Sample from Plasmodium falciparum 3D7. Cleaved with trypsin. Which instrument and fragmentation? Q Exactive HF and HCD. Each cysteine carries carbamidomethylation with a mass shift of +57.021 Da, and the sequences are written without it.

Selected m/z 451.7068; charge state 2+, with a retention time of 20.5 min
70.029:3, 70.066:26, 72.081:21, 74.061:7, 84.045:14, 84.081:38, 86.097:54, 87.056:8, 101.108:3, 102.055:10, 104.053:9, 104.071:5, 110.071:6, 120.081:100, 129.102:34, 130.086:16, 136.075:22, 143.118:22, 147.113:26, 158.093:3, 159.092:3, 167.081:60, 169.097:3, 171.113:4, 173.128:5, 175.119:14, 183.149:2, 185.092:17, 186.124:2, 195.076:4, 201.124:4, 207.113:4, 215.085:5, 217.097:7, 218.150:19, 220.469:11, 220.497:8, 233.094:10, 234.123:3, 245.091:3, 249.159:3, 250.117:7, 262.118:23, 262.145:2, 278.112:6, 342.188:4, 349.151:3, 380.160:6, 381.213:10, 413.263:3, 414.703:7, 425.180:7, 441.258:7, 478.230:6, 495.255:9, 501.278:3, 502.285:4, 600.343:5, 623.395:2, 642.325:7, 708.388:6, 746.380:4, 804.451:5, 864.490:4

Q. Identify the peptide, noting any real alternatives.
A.
- EMFNYAK (confidence 0.99)

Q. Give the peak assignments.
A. 147.113 y_1 +K, 218.150 y_2 +A, 381.213 y_3 +Y, 495.255 y_4 +N, 642.325 y_5 +F, 129.102 y_1-H2O, 130.086 y_1-NH3, 201.124 y_2-NH3, 478.230 y_4-NH3, 102.055 a_1, 233.094 a_2, 380.160 a_3, 349.151 internal NYA, 425.180 internal FNY, 84.045 immonium E-H2O, 84.081 immonium K-NH3, 87.056 immonium N, 101.108 immonium K, 104.053 immonium M, 120.081 immonium F, 136.075 immonium Y